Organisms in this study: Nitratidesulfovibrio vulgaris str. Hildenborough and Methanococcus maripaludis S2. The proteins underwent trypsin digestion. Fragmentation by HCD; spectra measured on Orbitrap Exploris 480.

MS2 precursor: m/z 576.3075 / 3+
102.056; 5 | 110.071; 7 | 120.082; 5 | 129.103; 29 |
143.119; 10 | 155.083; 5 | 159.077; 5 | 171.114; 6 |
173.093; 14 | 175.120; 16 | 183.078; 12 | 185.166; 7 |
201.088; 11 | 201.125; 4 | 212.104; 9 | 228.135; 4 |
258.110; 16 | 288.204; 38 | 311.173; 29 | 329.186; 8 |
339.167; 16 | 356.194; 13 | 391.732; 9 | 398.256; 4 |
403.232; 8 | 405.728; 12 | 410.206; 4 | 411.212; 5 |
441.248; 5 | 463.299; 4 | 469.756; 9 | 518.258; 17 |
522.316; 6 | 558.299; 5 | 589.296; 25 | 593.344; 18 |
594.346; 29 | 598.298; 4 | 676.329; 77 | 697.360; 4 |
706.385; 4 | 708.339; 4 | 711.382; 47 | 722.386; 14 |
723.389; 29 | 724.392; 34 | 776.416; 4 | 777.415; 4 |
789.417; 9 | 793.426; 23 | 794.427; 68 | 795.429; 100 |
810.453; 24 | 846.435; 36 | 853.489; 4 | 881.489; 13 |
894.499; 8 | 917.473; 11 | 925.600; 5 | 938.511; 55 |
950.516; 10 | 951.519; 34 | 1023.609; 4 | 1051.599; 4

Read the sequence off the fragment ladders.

The precursor at m/z 576.3075, charge 3+, has a neutral mass of 1725.901 Da.

Reading the y ions from the C-terminus, with water plus a proton (19.018) as the start:
y1 175.120: +156.102 = R
y2 288.204: +113.084 = L/I
y3 403.232: +115.028 = D
y4 518.258: +115.026 = D
y5 589.296: +71.038 = A
y6 676.329: +87.033 = S
y7 789.417: +113.088 = L/I
y8 846.435: +57.018 = G
y9 917.473: +71.038 = A
From the final y ion to the whole peptide (MH+): 809.43 = residues not identified by this step

b ions, from the N-terminus, starting at a proton (1.007):
b? 398.256: +397.249 = residues not identified by this step
b? 711.382: +313.126 = residues not identified by this step
b? 810.453: +99.071 = V
b? 881.489: +71.036 = A
b? 938.511: +57.022 = G
b? 1051.599: +113.088 = L/I

What the steps support is [397.249 Da][313.126 Da]VAGLSADDLR; they leave the rest open. Mass does not tell L from I, so L stands for either.

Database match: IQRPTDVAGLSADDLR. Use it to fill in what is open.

IQR weighs 397.244, for the gap of 397.249.
PTD weighs 313.127, for the gap of 313.126.
The peptide's calculated mass is 1725.901 Da.

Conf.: 90%
Peak assignments: 175.120: y1 | 288.204: y2 | 403.232: y3 | 518.258: y4 | 589.296: y5 | 676.329: y6 | 789.417: y7 | 846.435: y8 | 917.473: y9 | 398.256: b3 | 711.382: b6 | 356.194: b6^2 | 810.453: b7 | 405.728: b7^2 | 881.489: b8 | 441.248: b8^2 | 938.511: b9 | 469.756: b9^2 | 1051.599: b10 | 793.426: b7-NH3 | 853.489: a8 | 143.119: int. VA-CO | 159.077: int. SA | 171.114: int. VA | 201.125: int. LS | 228.135: int. VAG | 329.186: int. AGLS